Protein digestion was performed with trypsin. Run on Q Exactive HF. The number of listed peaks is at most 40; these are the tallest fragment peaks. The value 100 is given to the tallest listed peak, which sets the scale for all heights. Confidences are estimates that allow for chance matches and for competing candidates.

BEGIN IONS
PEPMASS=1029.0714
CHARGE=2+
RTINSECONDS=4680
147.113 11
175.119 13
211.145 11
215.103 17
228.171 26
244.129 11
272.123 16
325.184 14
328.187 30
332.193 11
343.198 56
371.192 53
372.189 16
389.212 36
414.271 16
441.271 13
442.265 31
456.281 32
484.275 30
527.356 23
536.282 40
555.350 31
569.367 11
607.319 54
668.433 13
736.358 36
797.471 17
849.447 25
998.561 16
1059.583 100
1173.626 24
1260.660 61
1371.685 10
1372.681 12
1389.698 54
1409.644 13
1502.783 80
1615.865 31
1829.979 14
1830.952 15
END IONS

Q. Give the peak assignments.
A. 147.113 is y1; 211.145 is b2-NH3; 215.103 is int. DV; 228.171 is b2; 244.129 is int. KD; 325.184 is b3-H2O; 328.187 is int. DVI; 332.193 is y3; 343.198 is b3; 372.189 is y4-NH3; 389.212 is y4; 414.271 is a4; 441.271 is int. DVIL; 442.265 is b4; 456.281 is int. KDVI; 527.356 is a5; 536.282 is y5; 555.350 is b5; 607.319 is y6; 668.433 is b6; 736.358 is y7; 797.471 is b7; 849.447 is y8; 998.561 is b9; 1059.583 is y10; 1173.626 is y11; 1260.660 is y12; 1371.685 is y13-H2O; 1372.681 is y13-NH3; 1389.698 is y13; 1502.783 is y14; 1615.865 is y15; 1829.979 is y17

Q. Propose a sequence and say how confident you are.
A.
1. VKDVILESNPLLEAFGNAK | near certain, 99%

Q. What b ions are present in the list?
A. b2, b3, b4, b5, b6, b7 and b9.

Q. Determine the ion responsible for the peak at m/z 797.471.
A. The peak at m/z 797.471 comes from b7, that is, the first 7 residues (VKDVILE), charge 1+.

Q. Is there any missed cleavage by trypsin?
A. The sequence shows 1: after K2.